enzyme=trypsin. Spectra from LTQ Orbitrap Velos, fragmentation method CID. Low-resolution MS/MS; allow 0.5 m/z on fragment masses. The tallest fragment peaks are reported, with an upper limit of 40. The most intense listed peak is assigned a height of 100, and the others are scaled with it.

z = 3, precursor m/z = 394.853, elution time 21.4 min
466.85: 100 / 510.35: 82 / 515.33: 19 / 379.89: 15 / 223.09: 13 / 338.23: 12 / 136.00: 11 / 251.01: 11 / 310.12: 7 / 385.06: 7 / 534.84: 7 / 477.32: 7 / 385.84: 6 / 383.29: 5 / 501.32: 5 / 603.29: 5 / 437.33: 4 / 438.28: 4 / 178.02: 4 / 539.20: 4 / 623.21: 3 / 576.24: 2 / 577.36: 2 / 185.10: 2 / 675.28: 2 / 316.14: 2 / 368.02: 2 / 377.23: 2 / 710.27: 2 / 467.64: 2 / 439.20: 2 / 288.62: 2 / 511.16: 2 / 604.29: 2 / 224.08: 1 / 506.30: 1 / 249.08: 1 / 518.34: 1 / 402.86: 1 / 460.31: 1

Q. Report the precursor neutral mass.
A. The expression (m/z − 1.00728) × 3 evaluates to 1181.537 Da.

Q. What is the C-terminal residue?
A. Lysine, symbol K.

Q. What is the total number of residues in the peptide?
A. A total of 10 residues.

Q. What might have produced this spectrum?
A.
- YSGAEVHEYK (99%)

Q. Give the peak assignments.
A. 310.12 -> y2 | 576.24 -> y4 | 338.23 -> y5 2+ | 466.85 -> y8 2+ | 510.35 -> y9 2+ | 251.01 -> b2 | 437.33 -> b8 2+ | 501.32 -> y9-H2O 2+ | 223.09 -> a2 | 136.00 -> immonium Y

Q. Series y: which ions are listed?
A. y2, y4, y5, y8 and y9.

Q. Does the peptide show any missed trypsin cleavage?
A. No.

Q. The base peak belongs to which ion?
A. m/z 466.85: y8 2+, the last 8 residues (GAEVHEYK), charge 2+.

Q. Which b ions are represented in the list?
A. b2 and b8.